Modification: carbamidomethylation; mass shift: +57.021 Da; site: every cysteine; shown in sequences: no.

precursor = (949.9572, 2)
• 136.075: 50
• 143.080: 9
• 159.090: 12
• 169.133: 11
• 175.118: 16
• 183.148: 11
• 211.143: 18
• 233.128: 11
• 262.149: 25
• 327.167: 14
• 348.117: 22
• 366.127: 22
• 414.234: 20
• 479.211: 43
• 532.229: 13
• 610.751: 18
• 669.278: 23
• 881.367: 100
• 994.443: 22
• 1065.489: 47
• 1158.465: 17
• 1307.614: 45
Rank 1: DSYLILEALPDEYDSR [99%]
PTMs: none; Calculated mass: 1897.8945 Da; Share of listed intensity explained: 78%; Backbone bonds with an ion: 9 of 15; Protein: Proteasomal ATPase second OB domain-containing protein (PANT1444_LOCUS8046, A0A7S0EHA5); Protein positions: 185-200; Taxon: Phaeocystis antarctica; Measured neutral mass: 1897.900 Da
What each peak is: 881.37 (y7) | 136.08 (Imm-Y) | 1065.49 (y9) | 1307.61 (y11) | 479.21 (b4) | 262.15 (y2) | 669.28 (y5) | 994.44 (y8) | 348.12 (b3-H2O) | 366.13 (b3) | 211.14 (int. LP) | 175.12 (y1) | 183.15 (int. LP-CO)

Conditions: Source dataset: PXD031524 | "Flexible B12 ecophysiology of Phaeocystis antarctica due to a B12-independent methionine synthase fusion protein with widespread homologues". Material from Phaeocystis antarctica was analysed. Cleavage enzyme: trypsin. The mass spectrometer was Q Exactive.